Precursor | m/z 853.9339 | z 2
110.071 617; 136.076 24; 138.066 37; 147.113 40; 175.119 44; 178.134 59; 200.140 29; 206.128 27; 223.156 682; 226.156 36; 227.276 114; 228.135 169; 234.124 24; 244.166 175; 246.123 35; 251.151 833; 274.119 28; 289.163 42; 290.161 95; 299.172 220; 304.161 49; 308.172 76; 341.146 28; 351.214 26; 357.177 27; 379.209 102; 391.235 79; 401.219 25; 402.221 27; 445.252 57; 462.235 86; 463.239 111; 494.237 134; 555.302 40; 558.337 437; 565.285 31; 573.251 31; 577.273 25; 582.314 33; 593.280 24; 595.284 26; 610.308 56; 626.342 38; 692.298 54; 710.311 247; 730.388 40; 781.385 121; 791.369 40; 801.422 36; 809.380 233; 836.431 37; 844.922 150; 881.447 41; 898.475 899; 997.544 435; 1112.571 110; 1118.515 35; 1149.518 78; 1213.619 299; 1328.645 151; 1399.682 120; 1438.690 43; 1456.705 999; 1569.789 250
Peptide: HLGADTDVPAGDIGVGGR (prob. 0.90)
PTMs: none
Chemical formula: C71H115N23O26
Matched intensity: 82%
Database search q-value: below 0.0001
Labelled peaks:
110.071 617 H immonium; 136.076 24 ?; 138.066 37 ?; 147.113 40 ?; 175.119 44 y1; 178.134 59 ?; 200.140 29 ?; 206.128 27 ?; 223.156 682 a2; 226.156 36 ?; 227.276 114 ?; 228.135 169 ?; 234.124 24 ?; 244.166 175 ?; 246.123 35 ?; 251.151 833 b2; 274.119 28 ?; 289.163 42 y3; 290.161 95 b3-H2O; 299.172 220 ?; 304.161 49 ?; 308.172 76 b3; 341.146 28 int(PAGD); 351.214 26 a4; 357.177 27 int(LGAD); 379.209 102 b4; 391.235 79 ?; 401.219 25 y9(2+); 402.221 27 ?; 445.252 57 y5; 462.235 86 ?; 463.239 111 ?; 494.237 134 b5; 555.302 40 ?; 558.337 437 y6; 565.285 31 ?; 573.251 31 ?; 577.273 25 b6-H2O; 582.314 33 ?; 593.280 24 ?; 595.284 26 b6; 610.308 56 ?; 626.342 38 ?; 692.298 54 b7-H2O; 710.311 247 b7; 730.388 40 y8; 781.385 121 a8; 791.369 40 b8-H2O; 801.422 36 y9; 809.380 233 b8; 836.431 37 ?; 844.922 150 precursor-H2O(2+); 881.447 41 y10-NH3; 898.475 899 y10; 997.544 435 y11; 1112.571 110 y12; 1118.515 35 ?; 1149.518 78 b12; 1213.619 299 y13; 1328.645 151 y14; 1399.682 120 y15; 1438.690 43 y16-H2O; 1456.705 999 y16; 1569.789 250 y17

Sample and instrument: The protease here was trypsin. These are HCD spectra.